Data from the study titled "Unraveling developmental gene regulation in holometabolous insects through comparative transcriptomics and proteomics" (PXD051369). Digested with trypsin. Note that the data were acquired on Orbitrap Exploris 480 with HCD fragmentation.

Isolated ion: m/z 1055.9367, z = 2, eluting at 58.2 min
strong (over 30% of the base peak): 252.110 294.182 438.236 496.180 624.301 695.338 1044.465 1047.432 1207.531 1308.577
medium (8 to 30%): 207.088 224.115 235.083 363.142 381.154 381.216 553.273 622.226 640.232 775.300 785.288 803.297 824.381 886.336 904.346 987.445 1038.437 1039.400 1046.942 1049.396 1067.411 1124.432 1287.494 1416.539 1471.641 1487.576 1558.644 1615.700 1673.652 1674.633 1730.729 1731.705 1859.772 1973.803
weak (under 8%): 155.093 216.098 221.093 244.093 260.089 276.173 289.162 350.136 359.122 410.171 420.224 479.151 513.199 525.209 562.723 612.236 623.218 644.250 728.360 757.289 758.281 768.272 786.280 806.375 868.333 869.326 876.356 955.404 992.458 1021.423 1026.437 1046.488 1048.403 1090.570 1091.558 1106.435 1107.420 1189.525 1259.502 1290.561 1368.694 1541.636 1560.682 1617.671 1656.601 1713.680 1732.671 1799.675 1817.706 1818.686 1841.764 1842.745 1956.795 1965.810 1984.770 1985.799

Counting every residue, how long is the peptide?
Number of residues: 19.

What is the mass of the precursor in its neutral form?
Result 2109.859 Da; calc: (m/z − 1.00728) × 2.

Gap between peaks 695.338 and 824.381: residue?
A residue mass of 129.043, that of glutamate (E), matches the observed gap of 129.043.

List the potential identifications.
1) HNEDGSYTYGYEAADGSFK | 99%

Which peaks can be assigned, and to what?
252.11 b2, 438.24 y4, 1044.47 y10, 496.18 b4, 695.34 y7, 1047.43 parent-NH3 2+, 294.18 y2, 624.30 y6, 1308.58 y12, 1207.53 y11, 824.38 y8, 363.14 b3-H2O, 1615.70 y15, 381.15 b3, 1067.41 b9, 1859.77 y17, 1046.94 parent-H2O 2+, 803.30 b7, 1730.73 y16, 1124.43 b10, 640.23 b6, 235.08 b2-NH3, 904.35 b8, 886.34 b8-H2O, 1471.64 y13, 381.22 y3, 1673.65 b15, 1973.80 y18, 1416.54 b12, 987.45 y9, 1287.49 b11, 785.29 b7-H2O, 1049.40 b9-H2O, 622.23 b6-H2O, 775.30 a7, 1487.58 b13, 224.12 a2, 244.09 NE internal, 420.22 y4-H2O, 1841.76 y17-H2O, 1842.75 y17-NH3, 276.17 y2-H2O, 216.10 NE-CO internal, 806.38 y8-H2O, 479.15 b4-NH3, 1656.60 b15-NH3, 1799.68 b17-H2O, 1956.80 y18-NH3, 1259.50 a11, 1817.71 b17, 350.14 GYE internal, 221.09 YG internal, 1290.56 y12-H2O, 644.25 b11 2+, 1541.64 y14-NH3, 612.24 a6, 562.72 b10 2+, 513.20 YGYE internal, 260.09 DGS internal, 876.36 a8, 359.12 NED internal, 1189.53 y11-H2O

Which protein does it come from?
Putative cuticle protein (BmorCPR54, C0H6P6), residues 49 to 67.

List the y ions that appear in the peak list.
y2, y3, y4, y6, y7, y8, y9, y10, y11, y12, y13, y15, y16, y17 and y18.

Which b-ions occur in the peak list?
b2, b3, b4, b6, b7, b8, b9, b10, b11, b12, b13, b15 and b17.